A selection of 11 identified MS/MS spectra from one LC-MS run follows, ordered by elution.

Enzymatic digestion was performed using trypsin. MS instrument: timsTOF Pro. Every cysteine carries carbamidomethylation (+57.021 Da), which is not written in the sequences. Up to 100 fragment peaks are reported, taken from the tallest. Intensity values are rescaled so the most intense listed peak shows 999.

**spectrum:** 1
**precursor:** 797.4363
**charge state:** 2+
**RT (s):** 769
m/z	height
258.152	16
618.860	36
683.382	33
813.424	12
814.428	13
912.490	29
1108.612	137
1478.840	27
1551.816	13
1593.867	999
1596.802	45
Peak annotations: 618.860 -> y11++, 683.382 -> y12++, 813.424 -> y7, 912.490 -> y8, 1108.612 -> y10, 1478.840 -> y13, 1593.867 -> parent
Plausible peptides:
* DIEKPVVETATVHR (high)
Theoretical neutral mass: 1592.8522 Da

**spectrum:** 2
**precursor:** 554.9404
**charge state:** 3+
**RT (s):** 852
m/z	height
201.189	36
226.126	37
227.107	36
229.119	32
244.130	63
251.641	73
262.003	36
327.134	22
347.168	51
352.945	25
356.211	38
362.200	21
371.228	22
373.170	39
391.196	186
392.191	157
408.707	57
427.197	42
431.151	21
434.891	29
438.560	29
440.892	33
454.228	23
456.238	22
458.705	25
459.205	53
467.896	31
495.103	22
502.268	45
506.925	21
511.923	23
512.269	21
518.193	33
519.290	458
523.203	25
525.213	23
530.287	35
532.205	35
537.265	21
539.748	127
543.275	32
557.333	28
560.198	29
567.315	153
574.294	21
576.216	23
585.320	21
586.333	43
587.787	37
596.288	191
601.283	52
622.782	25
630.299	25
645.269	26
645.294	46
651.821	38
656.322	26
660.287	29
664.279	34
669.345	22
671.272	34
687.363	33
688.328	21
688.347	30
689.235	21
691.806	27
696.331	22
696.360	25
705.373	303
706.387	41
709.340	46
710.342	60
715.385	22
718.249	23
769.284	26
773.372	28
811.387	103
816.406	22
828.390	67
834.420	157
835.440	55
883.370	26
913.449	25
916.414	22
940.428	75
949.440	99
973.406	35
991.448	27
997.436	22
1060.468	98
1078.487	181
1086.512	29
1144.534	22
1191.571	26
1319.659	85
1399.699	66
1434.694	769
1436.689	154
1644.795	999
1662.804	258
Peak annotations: 229.119 -> b2, 244.130 -> internal-DK, 391.196 -> y3, 408.707 -> y6-H2O++, 454.228 -> b4-H2O, 502.268 -> y4-NH3, 511.923 -> y12+++, 519.290 -> y4, 539.748 -> y8++, 557.333 -> a5, 560.198 -> internal-EDEW, 567.315 -> b5-H2O, 585.320 -> b5, 596.288 -> y9++, 651.821 -> y10-NH3++, 687.363 -> y5-H2O, 688.347 -> y5-NH3, 696.360 -> b6-H2O, 705.373 -> y5, 709.340 -> y11-NH3++, 811.387 -> b7-H2O, 816.406 -> y6-H2O, 834.420 -> y6, 940.428 -> b8-H2O, 949.440 -> y7, 1060.468 -> y8-H2O, 1078.487 -> y8, 1144.534 -> b9, 1191.571 -> y9, 1319.659 -> y10, 1434.694 -> y11, 1662.804 -> parent
Plausible peptides:
* EVDKIEDEWKESR (very high)
Theoretical neutral mass: 1661.7897 Da

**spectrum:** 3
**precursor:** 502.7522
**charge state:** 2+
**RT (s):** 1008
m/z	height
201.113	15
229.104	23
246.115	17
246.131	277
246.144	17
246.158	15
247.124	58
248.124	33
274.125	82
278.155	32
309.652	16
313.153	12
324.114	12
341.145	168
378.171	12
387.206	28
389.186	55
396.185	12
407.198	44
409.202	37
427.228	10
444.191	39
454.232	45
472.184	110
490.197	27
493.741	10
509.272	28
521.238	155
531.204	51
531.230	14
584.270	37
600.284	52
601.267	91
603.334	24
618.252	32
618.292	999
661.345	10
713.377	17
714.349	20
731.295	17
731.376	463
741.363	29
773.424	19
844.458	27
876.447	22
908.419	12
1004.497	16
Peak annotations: 246.131 -> a2, 274.125 -> b2, 278.155 -> y2, 309.652 -> y5++, 341.145 -> internal-PNE, 387.206 -> b3, 389.186 -> y3-H2O, 407.198 -> y3, 454.232 -> internal-IPNE, 472.184 -> internal-PNEM, 493.741 -> parent-H2O++, 521.238 -> y4, 600.284 -> y5-H2O, 601.267 -> y5-NH3, 618.292 -> y5, 713.377 -> y6-H2O, 714.349 -> y6-NH3, 731.376 -> y6, 844.458 -> y7, 1004.497 -> parent
Plausible peptides:
* CIIPNEMK (very high)
Theoretical neutral mass: 1003.4831 Da

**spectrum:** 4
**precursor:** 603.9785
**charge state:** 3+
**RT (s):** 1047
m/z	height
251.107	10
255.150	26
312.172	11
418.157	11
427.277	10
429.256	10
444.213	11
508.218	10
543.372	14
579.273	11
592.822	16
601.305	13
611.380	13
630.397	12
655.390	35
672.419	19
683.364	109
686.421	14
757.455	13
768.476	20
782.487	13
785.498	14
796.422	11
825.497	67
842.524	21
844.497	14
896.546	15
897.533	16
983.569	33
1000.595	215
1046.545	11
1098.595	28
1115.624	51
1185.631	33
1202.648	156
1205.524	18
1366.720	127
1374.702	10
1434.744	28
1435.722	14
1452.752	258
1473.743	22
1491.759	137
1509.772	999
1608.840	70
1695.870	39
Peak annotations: 427.277 -> y3-NH3, 543.372 -> y4, 592.822 -> y11-H2O++, 655.390 -> y5-NH3, 672.419 -> y5, 683.364 -> y12++, 768.476 -> y6-NH3, 785.498 -> y6, 825.497 -> y7-NH3, 842.524 -> y7, 983.569 -> y9-NH3, 1000.595 -> y9, 1098.595 -> y10-NH3, 1115.624 -> y10, 1185.631 -> y11-NH3, 1202.648 -> y11, 1434.744 -> y13-H2O, 1435.722 -> y13-NH3, 1452.752 -> y13, 1491.759 -> y14-H2O, 1509.772 -> y14, 1608.840 -> y15, 1695.870 -> y16
Plausible peptides:
* GGSVGSYSDSAGIEVIRR (very high)
Theoretical neutral mass: 1808.9017 Da

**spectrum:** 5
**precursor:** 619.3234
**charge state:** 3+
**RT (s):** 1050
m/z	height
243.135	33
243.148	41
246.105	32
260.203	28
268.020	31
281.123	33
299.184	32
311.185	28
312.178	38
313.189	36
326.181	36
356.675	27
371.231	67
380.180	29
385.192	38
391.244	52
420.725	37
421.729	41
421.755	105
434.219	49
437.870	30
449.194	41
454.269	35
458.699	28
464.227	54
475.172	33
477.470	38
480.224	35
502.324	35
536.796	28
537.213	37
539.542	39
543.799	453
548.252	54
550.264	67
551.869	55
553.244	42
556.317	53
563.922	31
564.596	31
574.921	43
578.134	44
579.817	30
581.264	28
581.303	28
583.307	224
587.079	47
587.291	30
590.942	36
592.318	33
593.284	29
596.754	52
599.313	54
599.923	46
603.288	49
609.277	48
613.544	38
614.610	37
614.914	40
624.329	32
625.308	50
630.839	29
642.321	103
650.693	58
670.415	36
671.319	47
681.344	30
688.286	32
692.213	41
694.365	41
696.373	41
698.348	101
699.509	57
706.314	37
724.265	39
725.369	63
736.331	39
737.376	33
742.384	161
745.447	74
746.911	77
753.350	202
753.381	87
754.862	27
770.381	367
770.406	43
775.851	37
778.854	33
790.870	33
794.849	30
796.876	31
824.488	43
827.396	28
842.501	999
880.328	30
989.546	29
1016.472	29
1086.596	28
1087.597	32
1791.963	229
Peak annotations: 243.135 -> internal-IE, 243.148 -> internal-NK, 371.231 -> y3-H2O, 421.755 -> y8++, 434.219 -> b9++, 454.269 -> internal-PGSVI, 502.324 -> y4, 543.799 -> y10++, 583.307 -> internal-PGSVIE, 599.313 -> y12-NH3++, 642.321 -> b6, 670.415 -> y6-H2O, 725.369 -> b15-H2O++, 742.384 -> a8, 745.447 -> y7, 753.350 -> b8-NH3, 770.381 -> b8, 824.488 -> y8-H2O, 842.501 -> y8, 989.546 -> y9, 1086.596 -> y10, 1087.597 -> y10 M+1
Plausible peptides:
* GNKNEVGAPM(+15.99)PGSVIEIK (high)
Theoretical neutral mass: 1854.9509 Da

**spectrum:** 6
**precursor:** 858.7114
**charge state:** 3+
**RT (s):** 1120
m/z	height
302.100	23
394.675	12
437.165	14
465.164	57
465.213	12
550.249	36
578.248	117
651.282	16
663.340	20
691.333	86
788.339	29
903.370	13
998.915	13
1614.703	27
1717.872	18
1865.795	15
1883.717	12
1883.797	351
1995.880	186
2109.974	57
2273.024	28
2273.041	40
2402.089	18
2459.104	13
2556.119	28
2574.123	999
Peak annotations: 302.100 -> b3, 394.675 -> y7++, 465.164 -> b4, 465.213 -> y4, 578.248 -> b5, 651.282 -> y6, 663.340 -> a6, 691.333 -> b6, 788.339 -> y7, 903.370 -> y8, 1614.703 -> y13, 1865.795 -> y16-H2O, 1883.797 -> y16, 2109.974 -> y18, 2273.024 -> y19, 2402.089 -> y20, 2459.104 -> y21, 2574.123 -> parent
Plausible peptides:
* DGEYIIPGDKYEQYDHADGTCK (very high)
Theoretical neutral mass: 2573.1016 Da

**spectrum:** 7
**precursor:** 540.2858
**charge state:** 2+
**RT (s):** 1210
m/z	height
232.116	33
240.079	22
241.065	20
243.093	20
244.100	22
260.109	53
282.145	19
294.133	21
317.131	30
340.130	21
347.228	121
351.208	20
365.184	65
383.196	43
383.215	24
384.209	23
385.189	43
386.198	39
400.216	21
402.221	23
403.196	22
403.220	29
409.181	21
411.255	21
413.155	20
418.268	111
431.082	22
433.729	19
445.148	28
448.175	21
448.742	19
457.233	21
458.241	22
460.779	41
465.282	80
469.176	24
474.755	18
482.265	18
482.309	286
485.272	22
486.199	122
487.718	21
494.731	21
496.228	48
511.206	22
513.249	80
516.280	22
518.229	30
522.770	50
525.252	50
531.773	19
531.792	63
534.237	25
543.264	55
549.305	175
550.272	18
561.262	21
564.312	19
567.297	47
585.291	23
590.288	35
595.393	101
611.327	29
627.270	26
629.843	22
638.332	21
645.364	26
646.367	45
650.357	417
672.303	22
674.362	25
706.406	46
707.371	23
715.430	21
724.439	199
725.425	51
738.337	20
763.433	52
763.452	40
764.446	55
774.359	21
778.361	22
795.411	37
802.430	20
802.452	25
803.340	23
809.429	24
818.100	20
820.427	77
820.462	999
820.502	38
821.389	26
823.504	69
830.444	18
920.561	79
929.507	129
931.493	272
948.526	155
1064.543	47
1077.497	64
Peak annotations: 260.109 -> b2, 317.131 -> b3, 347.228 -> y3, 402.221 -> y8-NH3++, 418.268 -> y4, 474.755 -> y9++, 513.249 -> b5-H2O, 531.773 -> parent-NH3++, 549.305 -> y5, 650.357 -> y6, 763.433 -> y7, 802.452 -> y8-H2O, 803.340 -> b8-NH3, 820.462 -> y8, 931.493 -> y9-NH3, 948.526 -> y9
Plausible peptides:
* MQGLTMASLK (very high)
Theoretical neutral mass: 1078.5515 Da
Looks chimeric with: CPVEIPPIR (2+, m/z 540.80): 482.309 -> y4, 595.393 -> y5, 724.439 -> y6, 823.504 -> y7, 920.561 -> y8

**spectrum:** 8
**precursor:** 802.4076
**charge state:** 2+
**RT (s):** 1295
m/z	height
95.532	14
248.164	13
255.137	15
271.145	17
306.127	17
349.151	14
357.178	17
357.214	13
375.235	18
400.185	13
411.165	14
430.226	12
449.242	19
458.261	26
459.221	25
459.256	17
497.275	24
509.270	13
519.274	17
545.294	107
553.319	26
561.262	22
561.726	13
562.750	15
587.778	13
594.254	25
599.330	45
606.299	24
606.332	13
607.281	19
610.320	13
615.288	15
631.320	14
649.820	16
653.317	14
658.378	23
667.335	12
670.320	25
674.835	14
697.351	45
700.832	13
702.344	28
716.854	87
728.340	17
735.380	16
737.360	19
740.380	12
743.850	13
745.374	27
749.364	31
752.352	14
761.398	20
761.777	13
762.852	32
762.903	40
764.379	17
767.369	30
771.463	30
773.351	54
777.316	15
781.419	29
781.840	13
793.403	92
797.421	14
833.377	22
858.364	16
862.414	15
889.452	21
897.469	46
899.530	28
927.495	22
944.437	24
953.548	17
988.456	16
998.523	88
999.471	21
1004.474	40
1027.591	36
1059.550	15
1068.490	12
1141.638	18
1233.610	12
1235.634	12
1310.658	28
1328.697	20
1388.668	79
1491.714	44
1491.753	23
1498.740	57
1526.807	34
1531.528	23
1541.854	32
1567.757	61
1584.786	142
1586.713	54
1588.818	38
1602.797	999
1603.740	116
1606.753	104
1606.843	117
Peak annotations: 248.164 -> y2, 449.242 -> y8++, 459.221 -> b5, 509.270 -> y4, 606.299 -> b6, 610.320 -> y5, 697.351 -> y6, 737.360 -> y14-NH3++, 793.403 -> parent-H2O++, 889.452 -> b9-H2O, 897.469 -> y8, 998.523 -> y9
Plausible peptides:
* LGSNSFTTVSTNFTK (high)
Theoretical neutral mass: 1602.7890 Da

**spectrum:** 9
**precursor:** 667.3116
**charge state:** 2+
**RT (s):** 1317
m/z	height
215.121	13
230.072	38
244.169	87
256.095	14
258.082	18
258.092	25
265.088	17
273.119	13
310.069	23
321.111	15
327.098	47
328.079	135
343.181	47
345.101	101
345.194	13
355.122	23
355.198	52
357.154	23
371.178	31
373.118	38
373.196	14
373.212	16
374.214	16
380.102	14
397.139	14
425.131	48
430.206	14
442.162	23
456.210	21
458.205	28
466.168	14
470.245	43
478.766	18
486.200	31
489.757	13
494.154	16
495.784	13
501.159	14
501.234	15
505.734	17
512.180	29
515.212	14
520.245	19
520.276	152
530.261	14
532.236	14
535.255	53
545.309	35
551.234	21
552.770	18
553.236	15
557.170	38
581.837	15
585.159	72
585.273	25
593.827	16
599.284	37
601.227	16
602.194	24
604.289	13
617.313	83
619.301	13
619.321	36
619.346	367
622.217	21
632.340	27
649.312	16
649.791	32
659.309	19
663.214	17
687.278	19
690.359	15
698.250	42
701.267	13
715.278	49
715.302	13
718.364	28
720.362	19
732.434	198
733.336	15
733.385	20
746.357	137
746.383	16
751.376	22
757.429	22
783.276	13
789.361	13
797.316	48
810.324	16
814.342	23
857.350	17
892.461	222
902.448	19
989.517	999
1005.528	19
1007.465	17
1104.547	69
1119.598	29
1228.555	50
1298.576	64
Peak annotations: 244.169 -> y2, 258.092 -> internal-PC, 327.098 -> b3-H2O, 328.079 -> b3-NH3, 345.101 -> b3, 355.198 -> y3-H2O, 371.178 -> internal-PCI, 373.118 -> internal-DPC, 373.212 -> y3, 425.131 -> b4-NH3, 442.162 -> b4, 470.245 -> internal-PCIV, 520.276 -> y4, 552.770 -> y9++, 585.159 -> b5-NH3, 602.194 -> b5, 617.313 -> internal-PCIVF, 619.346 -> y5, 687.278 -> a6, 698.250 -> b6-NH3, 715.278 -> b6, 732.434 -> y6, 746.357 -> internal-PCIVFE, 797.316 -> b7-NH3, 814.342 -> b7, 892.461 -> y7, 989.517 -> y8, 1104.547 -> y9
Plausible peptides:
* DNDPCIVFEPK (very high)
Theoretical neutral mass: 1332.6020 Da

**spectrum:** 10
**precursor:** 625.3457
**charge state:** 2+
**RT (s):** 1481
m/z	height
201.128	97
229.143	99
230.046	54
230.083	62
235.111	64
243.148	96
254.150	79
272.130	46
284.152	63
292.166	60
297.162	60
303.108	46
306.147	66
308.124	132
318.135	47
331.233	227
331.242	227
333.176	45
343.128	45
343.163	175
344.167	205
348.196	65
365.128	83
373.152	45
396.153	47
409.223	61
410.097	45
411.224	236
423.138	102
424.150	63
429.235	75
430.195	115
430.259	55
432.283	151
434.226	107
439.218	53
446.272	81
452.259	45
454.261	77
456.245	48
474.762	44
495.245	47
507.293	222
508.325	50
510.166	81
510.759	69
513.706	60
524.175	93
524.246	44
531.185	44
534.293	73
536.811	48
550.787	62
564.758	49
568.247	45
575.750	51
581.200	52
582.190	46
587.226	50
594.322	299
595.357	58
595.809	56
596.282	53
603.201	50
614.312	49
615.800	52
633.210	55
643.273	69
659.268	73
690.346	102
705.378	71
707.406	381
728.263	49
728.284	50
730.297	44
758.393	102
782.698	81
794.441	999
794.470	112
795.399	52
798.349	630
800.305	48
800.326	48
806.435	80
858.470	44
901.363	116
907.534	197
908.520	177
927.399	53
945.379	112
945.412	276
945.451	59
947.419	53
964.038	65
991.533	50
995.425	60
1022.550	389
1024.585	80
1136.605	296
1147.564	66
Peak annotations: 343.163 -> b3, 429.235 -> internal-DLSL, 430.195 -> internal-NDLS, 439.218 -> b4-NH3, 454.261 -> y8++, 456.245 -> b4, 507.293 -> y4, 594.322 -> y5, 707.406 -> y6, 794.441 -> y7, 907.534 -> y8, 1022.550 -> y9, 1136.605 -> y10
Plausible peptides:
* LNDLSLSFVNK (very high)
Theoretical neutral mass: 1248.6714 Da
Looks chimeric with: AAYFGCFDTAK (2+, m/z 625.78): 306.147 -> b3, 434.226 -> y4, 798.349 -> y7, 945.412 -> y8

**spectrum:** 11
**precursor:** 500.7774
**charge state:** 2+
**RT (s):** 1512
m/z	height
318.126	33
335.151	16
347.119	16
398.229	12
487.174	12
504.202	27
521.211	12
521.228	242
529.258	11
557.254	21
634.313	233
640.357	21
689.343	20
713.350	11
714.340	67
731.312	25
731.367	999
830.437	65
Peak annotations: 318.126 -> y2-NH3, 335.151 -> y2, 347.119 -> internal-WC, 504.202 -> y3-NH3, 521.228 -> y3, 557.254 -> internal-PLWC, 634.313 -> y4, 714.340 -> y5-NH3, 731.367 -> y5, 830.437 -> y6
Plausible peptides:
* GLVPLWCR (very high)
Theoretical neutral mass: 999.5324 Da